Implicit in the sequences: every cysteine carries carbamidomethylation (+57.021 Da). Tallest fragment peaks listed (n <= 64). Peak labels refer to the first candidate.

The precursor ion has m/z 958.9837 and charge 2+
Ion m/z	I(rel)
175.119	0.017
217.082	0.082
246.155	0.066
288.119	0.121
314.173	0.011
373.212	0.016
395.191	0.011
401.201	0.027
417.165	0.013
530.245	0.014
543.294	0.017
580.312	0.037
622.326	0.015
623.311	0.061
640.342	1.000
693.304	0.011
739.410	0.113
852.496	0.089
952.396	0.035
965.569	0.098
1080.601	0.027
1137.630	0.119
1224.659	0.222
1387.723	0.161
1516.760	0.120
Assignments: 175.12 -> y1 | 246.16 -> y2 | 543.29 -> y5 | 640.34 -> y6 | 739.41 -> y7 | 852.50 -> y8 | 965.57 -> y9 | 1080.60 -> y10 | 1137.63 -> y11 | 1224.66 -> y12 | 1387.72 -> y13 | 1516.76 -> y14 | 217.08 -> b2 | 288.12 -> b3 | 401.20 -> b4 | 530.25 -> b5 | 693.30 -> b6 | 952.40 -> b9 | 622.33 -> y6-H2O | 623.31 -> y6-NH3 | 314.17 -> int EAI | 395.19 -> int PPAE
Match: SEAIEYSGDLLVPPAEAR (0.99)
Mods: none
Molecular formula: C84H133N21O30
Calculated mass: 1915.9527 Da
Error: +0.1 ppm
Backbone bonds with an ion: 14 of 17
Protein: Thioredoxin domain-containing protein 9 (LOC113491665, A0A7E5V8D0)
Species: Trichoplusia ni

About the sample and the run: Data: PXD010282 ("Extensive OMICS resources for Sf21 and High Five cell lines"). Species in the dataset: Spodoptera frugiperda and Trichoplusia ni. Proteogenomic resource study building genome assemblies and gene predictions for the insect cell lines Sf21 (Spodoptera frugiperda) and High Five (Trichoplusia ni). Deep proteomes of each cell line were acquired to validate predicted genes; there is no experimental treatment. The sample: strain: High Five; material: cells; extract: tryptic peptides, high pH reversed-phase prefractionated; method: MaxQuant Andromeda peak list, HCD FTMS. Protein cleavage by trypsin. Fragment m/z values are singly charged equivalents where a charge could be assigned, and as recorded otherwise.